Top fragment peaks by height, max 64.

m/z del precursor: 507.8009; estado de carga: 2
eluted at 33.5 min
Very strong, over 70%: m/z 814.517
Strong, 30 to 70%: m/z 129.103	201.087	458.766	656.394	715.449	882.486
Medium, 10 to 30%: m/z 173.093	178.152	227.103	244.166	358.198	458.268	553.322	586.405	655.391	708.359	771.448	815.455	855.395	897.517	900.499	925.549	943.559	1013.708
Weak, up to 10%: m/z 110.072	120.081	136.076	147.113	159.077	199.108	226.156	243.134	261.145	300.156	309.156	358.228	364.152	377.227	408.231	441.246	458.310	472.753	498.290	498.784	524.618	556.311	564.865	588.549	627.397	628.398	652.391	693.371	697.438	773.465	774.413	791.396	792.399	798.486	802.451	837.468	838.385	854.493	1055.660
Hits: {"AEVEKRLAV": "high"}
Mods: none
Formula: C44H79N13O14
Calculated monoisotopic mass: 1013.5869 Da
Precursor error: +0.3 ppm
Explained intensity: 32%
Bond coverage: 6 of 8
Source protein: ADP-ribosylation factor-like protein 4D (ARL4D, P49703)
Residues: 146-154
Measured neutral mass: 1013.587 Da
Stretches of unproven order: R6-A8
Assigned peaks: 173.093 = a2, 201.087 = b2, 300.156 = b3, 358.228 = y6++, 458.310 = y4, 586.405 = y5, 697.438 = y6-H2O, 715.449 = y6, 814.517 = y7, 897.517 = b8, 925.549 = y8-H2O, 943.559 = y8
Further peaks fit a co-eluting peptide: AEYVGHLRA, charge 2, m/z 508.27; its peaks: 364.152 = b3, 553.322 = y5, 652.391 = y6, 815.455 = y7

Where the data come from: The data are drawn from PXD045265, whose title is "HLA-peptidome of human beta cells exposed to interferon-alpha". The sample originates from Homo sapiens. Sample conditions: strain: ECN90 beta-cell line; material: pancreatic beta cells; treatment: interferon-alpha; fraction: odd HPLC fractions pool. No protease was added before measurement. The peptides were measured on Q Exactive HF.